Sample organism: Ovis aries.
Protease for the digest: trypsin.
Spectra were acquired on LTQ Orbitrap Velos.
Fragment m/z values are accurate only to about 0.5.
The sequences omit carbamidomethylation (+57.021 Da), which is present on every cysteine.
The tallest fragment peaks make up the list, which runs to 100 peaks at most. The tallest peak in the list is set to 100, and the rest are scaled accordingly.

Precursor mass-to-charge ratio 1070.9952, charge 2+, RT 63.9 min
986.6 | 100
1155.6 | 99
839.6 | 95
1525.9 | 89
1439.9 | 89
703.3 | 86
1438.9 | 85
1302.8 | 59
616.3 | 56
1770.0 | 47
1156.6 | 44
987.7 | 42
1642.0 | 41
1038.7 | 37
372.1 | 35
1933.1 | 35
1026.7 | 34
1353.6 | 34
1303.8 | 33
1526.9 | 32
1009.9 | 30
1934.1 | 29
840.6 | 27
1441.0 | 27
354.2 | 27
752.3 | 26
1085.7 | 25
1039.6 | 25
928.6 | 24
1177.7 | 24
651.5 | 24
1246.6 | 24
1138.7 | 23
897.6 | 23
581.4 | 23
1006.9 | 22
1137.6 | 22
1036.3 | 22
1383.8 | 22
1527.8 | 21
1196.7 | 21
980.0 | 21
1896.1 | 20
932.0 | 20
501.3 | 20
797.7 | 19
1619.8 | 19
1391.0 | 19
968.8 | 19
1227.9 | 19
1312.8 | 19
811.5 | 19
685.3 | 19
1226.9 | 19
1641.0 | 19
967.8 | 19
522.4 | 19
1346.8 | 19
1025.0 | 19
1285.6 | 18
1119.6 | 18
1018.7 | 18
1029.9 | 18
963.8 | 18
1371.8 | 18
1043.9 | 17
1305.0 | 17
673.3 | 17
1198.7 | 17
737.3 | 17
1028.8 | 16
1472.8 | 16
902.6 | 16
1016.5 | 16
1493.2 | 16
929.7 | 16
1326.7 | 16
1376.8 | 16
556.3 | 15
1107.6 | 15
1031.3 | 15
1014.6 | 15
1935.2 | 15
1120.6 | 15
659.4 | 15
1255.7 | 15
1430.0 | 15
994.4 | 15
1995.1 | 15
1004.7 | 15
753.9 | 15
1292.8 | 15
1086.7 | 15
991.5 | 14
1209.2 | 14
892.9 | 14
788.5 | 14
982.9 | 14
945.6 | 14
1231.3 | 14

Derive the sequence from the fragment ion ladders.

Given a precursor m/z of 1070.9952 and a charge of 2+, the neutral mass equals 2139.976 Da.

In the y series, reading runs from the C-terminus and begins at water plus a proton (19.018):
y? 522.4: +503.4 = a stretch that the mass alone does not identify
y? 651.5: +129.1 = E
y? 752.3: +100.8 = T
y? 839.6: +87.3 = S
y? 986.6: +147.0 = F
y? 1085.7: +99.1 = V
y? 1438.9: +353.2 = a stretch that the mass alone does not identify
y? 1525.9: +87.0 = S
y? 1641.0: +115.1 = D
y? 1770.0: +129.0 = E
y? 1933.1: +163.1 = Y
Subtracting the last y ion from MH+: 207.9 = tentatively A + H, order unknown

b series (read from the N-terminus; start 1.007, a proton):
b? 372.1: +371.1 = a stretch that the mass alone does not identify
b? 501.3: +129.2 = E
b? 616.3: +115.0 = D
b? 703.3: +87.0 = S
b? 928.6: +225.3 = tentatively K/Q + P, order unknown
b? 1155.6: +227.0 = tentatively A + R, or K/Q + V, or L/I + N, order unknown
b? 1302.8: +147.2 = F
b? 1619.8: +317.0 = tentatively M + W, order unknown
b? 1896.1: +276.3 = tentatively E + F, or E + M(+15.99), or L/I + Y, order unknown
b? 1995.1: +99.0 = V
Mass difference, last b ion to MH+ minus H2O: 127.9 = K/Q

Joining the ladders at b 928.6 and y 1085.7: 127.7 = K/Q

The steps fix {207.9}YEDS{225.3}(K/Q)VFSTE{276.3}V(K/Q), where a mass stands for residues that they leave open.

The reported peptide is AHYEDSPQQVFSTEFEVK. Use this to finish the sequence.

- AH: calculated 208.096, observed 207.9
- PQ: calculated 225.111, observed 225.3
- FE: calculated 276.111, observed 276.3
Whole peptide: calculated 2139.975 Da, measured 2139.976.

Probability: 0.99
Assigned peaks: 354.2 (b3-H2O), 372.1 (b3), 501.3 (b4), 522.4 (y4), 616.3 (b5), 651.5 (y5), 685.3 (b6-H2O), 703.3 (b6), 752.3 (y6), 839.6 (y7), 840.6 (y7 isotope), 928.6 (b8), 929.7 (b8 isotope), 986.6 (y8), 987.7 (y8 isotope), 1085.7 (y9), 1086.7 (y9 isotope), 1137.6 (b10-H2O), 1138.7 (b10-NH3), 1155.6 (b10), 1156.6 (b10 isotope), 1196.7 (y10-NH3), 1302.8 (b11), 1303.8 (b11 isotope), 1371.8 (b12-H2O), 1438.9 (y12), 1439.9 (y12 isotope), 1472.8 (b13-H2O), 1525.9 (y13), 1526.9 (y13 isotope), 1619.8 (b14), 1641.0 (y14), 1770.0 (y15), 1896.1 (b16), 1933.1 (y16), 1934.1 (y16 isotope), 1995.1 (b17)